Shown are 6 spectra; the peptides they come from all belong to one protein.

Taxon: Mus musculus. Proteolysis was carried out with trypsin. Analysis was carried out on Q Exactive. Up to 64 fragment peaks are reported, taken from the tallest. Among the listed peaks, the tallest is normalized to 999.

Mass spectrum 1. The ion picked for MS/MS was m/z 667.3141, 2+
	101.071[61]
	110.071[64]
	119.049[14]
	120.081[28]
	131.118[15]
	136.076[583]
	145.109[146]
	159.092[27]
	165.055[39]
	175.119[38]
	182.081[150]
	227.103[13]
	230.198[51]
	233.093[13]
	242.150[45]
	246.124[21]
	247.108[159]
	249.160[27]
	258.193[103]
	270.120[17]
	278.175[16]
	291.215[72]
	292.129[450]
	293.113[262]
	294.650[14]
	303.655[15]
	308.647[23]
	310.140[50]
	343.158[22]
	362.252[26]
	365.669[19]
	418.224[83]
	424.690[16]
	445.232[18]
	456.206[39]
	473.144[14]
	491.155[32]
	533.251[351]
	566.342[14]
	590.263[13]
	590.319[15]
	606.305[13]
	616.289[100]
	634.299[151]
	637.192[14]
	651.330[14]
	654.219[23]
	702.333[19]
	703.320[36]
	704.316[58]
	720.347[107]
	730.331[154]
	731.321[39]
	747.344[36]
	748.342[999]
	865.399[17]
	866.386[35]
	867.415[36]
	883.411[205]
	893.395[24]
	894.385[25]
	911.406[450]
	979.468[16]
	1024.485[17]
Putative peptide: (itraq4)-IC(cam)DTNYIQY 99%
Matched peaks:
	101.071[61] = imm Q
	110.071[64] = ?
	119.049[14] = ?
	120.081[28] = ?
	131.118[15] = ?
	136.076[583] = imm Y
	145.109[146] = tag ion
	159.092[27] = ?
	165.055[39] = ?
	175.119[38] = ?
	182.081[150] = y1
	227.103[13] = ?
	230.198[51] = a1
	233.093[13] = ?
	242.150[45] = int(IQ)
	246.124[21] = ?
	247.108[159] = ?
	249.160[27] = ?
	258.193[103] = b1
	270.120[17] = ?
	278.175[16] = ?
	291.215[72] = ?
	292.129[450] = y2-H2O
	293.113[262] = y2-NH3
	294.650[14] = ?
	303.655[15] = ?
	308.647[23] = ?
	310.140[50] = y2
	343.158[22] = ?
	362.252[26] = ?
	365.669[19] = ?
	418.224[83] = b2
	424.690[16] = ?
	445.232[18] = ?
	456.206[39] = ?
	473.144[14] = ?
	491.155[32] = int(C(cam)DTN)
	533.251[351] = b3
	566.342[14] = ?
	590.263[13] = ?
	590.319[15] = ?
	606.305[13] = a4
	616.289[100] = b4-H2O
	634.299[151] = b4
	637.192[14] = ?
	651.330[14] = ?
	654.219[23] = ?
	702.333[19] = ?
	703.320[36] = ?
	704.316[58] = ?
	720.347[107] = a5
	730.331[154] = b5-H2O
	731.321[39] = b5-NH3
	747.344[36] = ?
	748.342[999] = b5
	865.399[17] = ?
	866.386[35] = ?
	867.415[36] = ?
	883.411[205] = a6
	893.395[24] = b6-H2O
	894.385[25] = b6-NH3
	911.406[450] = b6
	979.468[16] = ?
	1024.485[17] = b7

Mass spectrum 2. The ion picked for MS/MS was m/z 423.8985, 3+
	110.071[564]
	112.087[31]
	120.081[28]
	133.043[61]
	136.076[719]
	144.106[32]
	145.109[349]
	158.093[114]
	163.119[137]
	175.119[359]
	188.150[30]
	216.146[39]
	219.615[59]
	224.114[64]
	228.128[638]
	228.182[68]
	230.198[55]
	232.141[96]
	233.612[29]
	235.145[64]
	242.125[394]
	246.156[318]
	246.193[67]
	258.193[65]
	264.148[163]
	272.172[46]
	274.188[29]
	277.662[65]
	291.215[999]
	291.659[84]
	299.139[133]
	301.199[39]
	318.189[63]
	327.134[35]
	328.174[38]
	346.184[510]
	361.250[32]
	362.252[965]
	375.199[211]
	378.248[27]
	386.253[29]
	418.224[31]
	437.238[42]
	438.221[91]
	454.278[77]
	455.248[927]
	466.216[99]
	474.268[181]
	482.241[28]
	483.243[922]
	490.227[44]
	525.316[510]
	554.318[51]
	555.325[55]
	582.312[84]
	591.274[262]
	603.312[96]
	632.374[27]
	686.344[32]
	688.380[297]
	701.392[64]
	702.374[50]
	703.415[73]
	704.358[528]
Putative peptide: (itraq4)-SNHVYYAK(itraq4) 99%
Matched peaks:
	110.071[564] = imm H
	112.087[31] = ?
	120.081[28] = ?
	133.043[61] = ?
	136.076[719] = imm Y
	144.106[32] = ?
	145.109[349] = tag ion
	158.093[114] = ?
	163.119[137] = ?
	175.119[359] = ?
	188.150[30] = ?
	216.146[39] = ?
	219.615[59] = ?
	224.114[64] = ?
	228.128[638] = ?
	228.182[68] = ?
	230.198[55] = ?
	232.141[96] = b1
	233.612[29] = b3-NH3(2+)
	235.145[64] = ?
	242.125[394] = b3(2+)
	246.156[318] = ?
	246.193[67] = ?
	258.193[65] = ?
	264.148[163] = ?
	272.172[46] = ?
	274.188[29] = y1-NH3
	277.662[65] = ?
	291.215[999] = y1
	291.659[84] = b4(2+)
	299.139[133] = int(YY-CO)
	301.199[39] = ?
	318.189[63] = a2
	327.134[35] = int(YY)
	328.174[38] = b2-H2O
	346.184[510] = b2
	361.250[32] = ?
	362.252[965] = y2
	375.199[211] = ?
	378.248[27] = ?
	386.253[29] = ?
	418.224[31] = prec-NH3(3+)
	437.238[42] = ?
	438.221[91] = ?
	454.278[77] = ?
	455.248[927] = a3
	466.216[99] = b3-NH3
	474.268[181] = ?
	482.241[28] = ?
	483.243[922] = b3
	490.227[44] = ?
	525.316[510] = y3
	554.318[51] = a4
	555.325[55] = ?
	582.312[84] = b4
	591.274[262] = ?
	603.312[96] = ?
	632.374[27] = ?
	686.344[32] = ?
	688.380[297] = y4
	701.392[64] = ?
	702.374[50] = ?
	703.415[73] = ?
	704.358[528] = ?

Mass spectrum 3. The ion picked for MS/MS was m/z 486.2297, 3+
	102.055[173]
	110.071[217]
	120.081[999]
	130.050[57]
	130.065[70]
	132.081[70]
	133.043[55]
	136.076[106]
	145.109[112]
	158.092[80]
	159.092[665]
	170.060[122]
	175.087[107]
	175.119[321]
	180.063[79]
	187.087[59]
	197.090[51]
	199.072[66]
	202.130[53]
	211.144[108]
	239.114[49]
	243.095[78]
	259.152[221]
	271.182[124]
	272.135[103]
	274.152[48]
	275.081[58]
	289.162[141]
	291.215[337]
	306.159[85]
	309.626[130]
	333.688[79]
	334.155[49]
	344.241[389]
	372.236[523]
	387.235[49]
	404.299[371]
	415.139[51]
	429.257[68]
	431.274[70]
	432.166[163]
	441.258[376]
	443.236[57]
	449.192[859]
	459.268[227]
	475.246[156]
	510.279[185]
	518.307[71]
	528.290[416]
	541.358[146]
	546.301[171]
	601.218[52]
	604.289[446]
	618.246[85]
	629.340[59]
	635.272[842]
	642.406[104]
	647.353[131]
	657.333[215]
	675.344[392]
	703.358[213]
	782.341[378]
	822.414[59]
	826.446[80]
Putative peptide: (itraq4)-GGLSSEFWC(cam)NR 99%
Matched peaks:
	102.055[173] = imm E
	110.071[217] = ?
	120.081[999] = imm F
	130.050[57] = ?
	130.065[70] = ?
	132.081[70] = ?
	133.043[55] = imm C(cam)
	136.076[106] = ?
	145.109[112] = tag ion
	158.092[80] = y1-NH3
	159.092[665] = imm W
	170.060[122] = ?
	175.087[107] = ?
	175.119[321] = y1
	180.063[79] = ?
	187.087[59] = ?
	197.090[51] = ?
	199.072[66] = ?
	202.130[53] = b1
	211.144[108] = ?
	239.114[49] = ?
	243.095[78] = ?
	259.152[221] = b2
	271.182[124] = ?
	272.135[103] = y2-NH3
	274.152[48] = ?
	275.081[58] = int(C(cam)N)
	289.162[141] = y2
	291.215[337] = ?
	306.159[85] = int(FW-CO)
	309.626[130] = y4-NH3(2+)
	333.688[79] = ?
	334.155[49] = int(FW)
	344.241[389] = a3
	372.236[523] = b3
	387.235[49] = ?
	404.299[371] = ?
	415.139[51] = ?
	429.257[68] = ?
	431.274[70] = a4
	432.166[163] = y3-NH3
	441.258[376] = b4-H2O
	443.236[57] = ?
	449.192[859] = y3
	459.268[227] = b4
	475.246[156] = ?
	510.279[185] = ?
	518.307[71] = a5
	528.290[416] = b5-H2O
	541.358[146] = ?
	546.301[171] = b5
	601.218[52] = ?
	604.289[446] = ?
	618.246[85] = y4-NH3
	629.340[59] = ?
	635.272[842] = y4
	642.406[104] = ?
	647.353[131] = a6
	657.333[215] = b6-H2O
	675.344[392] = b6
	703.358[213] = ?
	782.341[378] = y5
	822.414[59] = b7
	826.446[80] = ?

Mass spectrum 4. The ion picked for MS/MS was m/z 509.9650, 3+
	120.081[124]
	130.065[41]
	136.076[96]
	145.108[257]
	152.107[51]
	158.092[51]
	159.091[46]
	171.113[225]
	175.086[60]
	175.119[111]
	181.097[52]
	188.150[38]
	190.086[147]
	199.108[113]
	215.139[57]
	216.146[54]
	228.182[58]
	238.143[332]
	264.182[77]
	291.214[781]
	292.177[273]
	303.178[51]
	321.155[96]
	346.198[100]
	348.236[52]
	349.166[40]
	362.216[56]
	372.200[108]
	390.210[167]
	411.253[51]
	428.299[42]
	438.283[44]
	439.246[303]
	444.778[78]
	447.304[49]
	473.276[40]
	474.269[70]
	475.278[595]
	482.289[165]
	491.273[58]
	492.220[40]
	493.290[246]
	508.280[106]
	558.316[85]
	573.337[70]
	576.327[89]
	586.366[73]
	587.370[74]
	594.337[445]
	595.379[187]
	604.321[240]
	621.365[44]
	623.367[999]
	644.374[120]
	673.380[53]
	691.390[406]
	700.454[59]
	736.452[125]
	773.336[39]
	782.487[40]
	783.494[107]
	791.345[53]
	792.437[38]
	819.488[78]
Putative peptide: (itraq4)-FFALLTPTW(ox)K(itraq4) 90%
Matched peaks:
	120.081[124] = imm F
	130.065[41] = ?
	136.076[96] = ?
	145.108[257] = tag ion
	152.107[51] = ?
	158.092[51] = ?
	159.091[46] = imm W
	171.113[225] = int(TP-CO)
	175.086[60] = ?
	175.119[111] = ?
	181.097[52] = int(TP-H2O)
	188.150[38] = ?
	190.086[147] = ?
	199.108[113] = int(TP)
	215.139[57] = int(LT)
	216.146[54] = ?
	228.182[58] = ?
	238.143[332] = ?
	264.182[77] = a1
	291.214[781] = y1
	292.177[273] = b1
	303.178[51] = ?
	321.155[96] = ?
	346.198[100] = y4(2+)
	348.236[52] = ?
	349.166[40] = ?
	362.216[56] = ?
	372.200[108] = ?
	390.210[167] = ?
	411.253[51] = a2
	428.299[42] = ?
	438.283[44] = ?
	439.246[303] = b2
	444.778[78] = ?
	447.304[49] = ?
	473.276[40] = ?
	474.269[70] = ?
	475.278[595] = y2-H2O
	482.289[165] = a3
	491.273[58] = ?
	492.220[40] = ?
	493.290[246] = y2
	508.280[106] = ?
	558.316[85] = ?
	573.337[70] = ?
	576.327[89] = y3-H2O
	586.366[73] = ?
	587.370[74] = ?
	594.337[445] = y3
	595.379[187] = ?
	604.321[240] = ?
	621.365[44] = ?
	623.367[999] = b4
	644.374[120] = ?
	673.380[53] = y4-H2O
	691.390[406] = y4
	700.454[59] = ?
	736.452[125] = b5
	773.336[39] = ?
	782.487[40] = ?
	783.494[107] = ?
	791.345[53] = ?
	792.437[38] = y5
	819.488[78] = b6-H2O

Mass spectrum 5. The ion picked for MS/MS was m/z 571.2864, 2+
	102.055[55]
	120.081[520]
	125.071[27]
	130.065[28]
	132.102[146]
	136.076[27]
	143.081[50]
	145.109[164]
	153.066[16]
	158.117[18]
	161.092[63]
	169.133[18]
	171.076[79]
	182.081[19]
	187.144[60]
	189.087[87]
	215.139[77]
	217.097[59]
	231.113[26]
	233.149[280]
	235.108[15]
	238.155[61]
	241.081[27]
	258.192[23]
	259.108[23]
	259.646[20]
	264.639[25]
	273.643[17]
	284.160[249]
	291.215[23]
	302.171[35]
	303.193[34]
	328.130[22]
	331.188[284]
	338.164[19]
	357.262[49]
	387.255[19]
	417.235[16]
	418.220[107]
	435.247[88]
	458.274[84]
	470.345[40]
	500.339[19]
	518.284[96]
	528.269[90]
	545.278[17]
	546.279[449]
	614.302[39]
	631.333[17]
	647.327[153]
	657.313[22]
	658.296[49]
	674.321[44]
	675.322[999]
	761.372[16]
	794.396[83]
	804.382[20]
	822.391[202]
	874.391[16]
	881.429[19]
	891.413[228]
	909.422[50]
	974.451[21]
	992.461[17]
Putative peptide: (itraq4)-WSQEFSTL 99%
Matched peaks:
	102.055[55] = imm E
	120.081[520] = imm F
	125.071[27] = ?
	130.065[28] = ?
	132.102[146] = y1
	136.076[27] = ?
	143.081[50] = ?
	145.109[164] = tag ion
	153.066[16] = ?
	158.117[18] = ?
	161.092[63] = int(ST-CO)
	169.133[18] = ?
	171.076[79] = int(ST-H2O)
	182.081[19] = ?
	187.144[60] = ?
	189.087[87] = int(ST)
	215.139[77] = y2-H2O
	217.097[59] = int(FS-H2O)
	231.113[26] = ?
	233.149[280] = y2
	235.108[15] = int(FS)
	238.155[61] = ?
	241.081[27] = ?
	258.192[23] = ?
	259.108[23] = ?
	259.646[20] = ?
	264.639[25] = ?
	273.643[17] = ?
	284.160[249] = ?
	291.215[23] = ?
	302.171[35] = y3-H2O
	303.193[34] = a1
	328.130[22] = ?
	331.188[284] = b1
	338.164[19] = ?
	357.262[49] = ?
	387.255[19] = ?
	417.235[16] = ?
	418.220[107] = b2
	435.247[88] = ?
	458.274[84] = ?
	470.345[40] = ?
	500.339[19] = ?
	518.284[96] = a3
	528.269[90] = b3-H2O
	545.278[17] = ?
	546.279[449] = b3
	614.302[39] = ?
	631.333[17] = ?
	647.327[153] = a4
	657.313[22] = b4-H2O
	658.296[49] = b4-NH3
	674.321[44] = ?
	675.322[999] = b4
	761.372[16] = ?
	794.396[83] = a5
	804.382[20] = b5-H2O
	822.391[202] = b5
	874.391[16] = ?
	881.429[19] = a6
	891.413[228] = b6-H2O
	909.422[50] = b6
	974.451[21] = ?
	992.461[17] = b7-H2O

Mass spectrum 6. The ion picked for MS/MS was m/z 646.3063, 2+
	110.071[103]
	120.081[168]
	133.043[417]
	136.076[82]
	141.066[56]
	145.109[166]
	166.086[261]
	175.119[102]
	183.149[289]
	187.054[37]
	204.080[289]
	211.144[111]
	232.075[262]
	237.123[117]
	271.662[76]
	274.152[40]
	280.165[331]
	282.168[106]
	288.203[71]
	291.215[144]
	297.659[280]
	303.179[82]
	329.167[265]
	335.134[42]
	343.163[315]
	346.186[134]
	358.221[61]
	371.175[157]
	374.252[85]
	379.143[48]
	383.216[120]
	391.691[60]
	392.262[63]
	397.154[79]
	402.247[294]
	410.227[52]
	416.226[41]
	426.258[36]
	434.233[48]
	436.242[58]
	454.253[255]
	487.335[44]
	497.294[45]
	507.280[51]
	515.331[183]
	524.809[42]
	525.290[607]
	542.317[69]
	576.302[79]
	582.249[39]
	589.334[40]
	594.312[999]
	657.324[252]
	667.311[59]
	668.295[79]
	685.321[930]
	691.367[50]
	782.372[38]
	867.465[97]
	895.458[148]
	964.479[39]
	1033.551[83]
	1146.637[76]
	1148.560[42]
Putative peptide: (itraq4)-HTAAC(cam)PLC(cam)AF 99%
Matched peaks:
	110.071[103] = imm H
	120.081[168] = imm F
	133.043[417] = imm C(cam)
	136.076[82] = ?
	141.066[56] = ?
	145.109[166] = tag ion
	166.086[261] = y1
	175.119[102] = ?
	183.149[289] = ?
	187.054[37] = ?
	204.080[289] = ?
	211.144[111] = ?
	232.075[262] = ?
	237.123[117] = y2
	271.662[76] = ?
	274.152[40] = ?
	280.165[331] = ?
	282.168[106] = b1
	288.203[71] = ?
	291.215[144] = ?
	297.659[280] = ?
	303.179[82] = ?
	329.167[265] = ?
	335.134[42] = ?
	343.163[315] = b5(2+)
	346.186[134] = ?
	358.221[61] = ?
	371.175[157] = int(C(cam)PL)
	374.252[85] = ?
	379.143[48] = y3-H2O
	383.216[120] = b2
	391.691[60] = b6(2+)
	392.262[63] = ?
	397.154[79] = y3
	402.247[294] = ?
	410.227[52] = ?
	416.226[41] = ?
	426.258[36] = a3
	434.233[48] = ?
	436.242[58] = b3-H2O
	454.253[255] = b3
	487.335[44] = ?
	497.294[45] = a4
	507.280[51] = b4-H2O
	515.331[183] = ?
	524.809[42] = ?
	525.290[607] = b4
	542.317[69] = ?
	576.302[79] = ?
	582.249[39] = ?
	589.334[40] = ?
	594.312[999] = ?
	657.324[252] = a5
	667.311[59] = b5-H2O
	668.295[79] = ?
	685.321[930] = b5
	691.367[50] = ?
	782.372[38] = b6
	867.465[97] = a7
	895.458[148] = b7
	964.479[39] = ?
	1033.551[83] = ?
	1146.637[76] = ?
	1148.560[42] = ?

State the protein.
Acrosin-binding protein (Acrbp, Q3V140).

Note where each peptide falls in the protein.
FFALLTPTWK (45-54), SNHVYYAK (111-118), HTAACPLCAF (365-374), GGLSSEFWCNR (432-442), ICDTNYIQY (473-481), WSQEFSTL (527-534).

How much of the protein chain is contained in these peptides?
They cover 56 of 540 residues (10%).